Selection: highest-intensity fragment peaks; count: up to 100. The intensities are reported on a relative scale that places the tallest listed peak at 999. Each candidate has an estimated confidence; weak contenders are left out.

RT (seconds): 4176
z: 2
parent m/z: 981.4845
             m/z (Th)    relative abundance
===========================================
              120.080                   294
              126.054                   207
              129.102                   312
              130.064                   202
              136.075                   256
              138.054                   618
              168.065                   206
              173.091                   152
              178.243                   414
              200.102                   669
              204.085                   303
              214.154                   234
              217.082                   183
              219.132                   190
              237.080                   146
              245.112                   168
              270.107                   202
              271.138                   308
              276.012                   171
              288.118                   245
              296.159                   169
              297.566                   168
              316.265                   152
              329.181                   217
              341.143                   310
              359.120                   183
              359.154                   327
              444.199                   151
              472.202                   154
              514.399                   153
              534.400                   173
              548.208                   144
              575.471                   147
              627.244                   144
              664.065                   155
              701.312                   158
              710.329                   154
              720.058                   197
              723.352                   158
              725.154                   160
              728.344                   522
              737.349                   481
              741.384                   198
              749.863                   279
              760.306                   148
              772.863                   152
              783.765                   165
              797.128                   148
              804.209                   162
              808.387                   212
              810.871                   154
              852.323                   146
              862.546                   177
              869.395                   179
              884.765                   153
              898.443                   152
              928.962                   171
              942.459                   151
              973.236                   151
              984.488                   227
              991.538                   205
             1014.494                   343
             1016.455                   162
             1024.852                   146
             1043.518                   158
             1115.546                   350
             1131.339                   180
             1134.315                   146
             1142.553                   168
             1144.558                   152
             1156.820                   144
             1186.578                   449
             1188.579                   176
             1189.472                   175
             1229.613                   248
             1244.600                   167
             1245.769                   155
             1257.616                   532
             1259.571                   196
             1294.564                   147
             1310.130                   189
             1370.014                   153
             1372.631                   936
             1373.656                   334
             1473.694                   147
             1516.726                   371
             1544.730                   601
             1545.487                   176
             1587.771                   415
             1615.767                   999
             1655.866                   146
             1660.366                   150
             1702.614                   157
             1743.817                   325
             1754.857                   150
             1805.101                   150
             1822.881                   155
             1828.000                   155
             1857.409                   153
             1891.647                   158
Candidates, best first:
1) LNEDLRSWTAADTAAQIS | 99%
Modified residues: none
Elemental formula: C83H132N24O31
Bonds covered: 12 of 17
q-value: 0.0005
Protein: HLA class I histocompatibility antigen, alpha chain G (HLA-G, P17693)
Assigned peaks:
ion	m/z
y(2)	219.13
int(ADT-H2O)	270.11
int(AAQ)	271.14
int(ADT)	288.12
a(3)	329.18
int(NED)	359.12
int(TAAD)	359.15
b(4)	472.20
b(13)-H2O^2	728.34
b(13)^2	737.35
b(6)	741.38
b(14)^2	772.86
b(15)^2	808.39
b(17)^2	928.96
b(8)	1014.49
b(9)	1115.55
b(10)	1186.58
b(11)	1257.62
b(12)	1372.63
b(13)	1473.69
a(14)	1516.73
b(14)	1544.73
y(15)-H2O	1587.77
b(15)	1615.77
b(16)	1743.82

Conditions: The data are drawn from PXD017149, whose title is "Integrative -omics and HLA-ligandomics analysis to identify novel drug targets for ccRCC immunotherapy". This one is from Homo sapiens. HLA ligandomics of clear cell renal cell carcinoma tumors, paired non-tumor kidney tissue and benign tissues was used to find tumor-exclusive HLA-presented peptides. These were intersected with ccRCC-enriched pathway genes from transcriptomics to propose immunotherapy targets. Sample details: material: tumor tissue; clinical group: clear cell renal cell carcinoma; extract: HLA class II peptides (Tü39 and L243 immunoprecipitation). Was there a digestion step? No, the peptides were measured without protease treatment. The mass spectrometer used was LTQ Orbitrap, with HCD as the fragmentation method.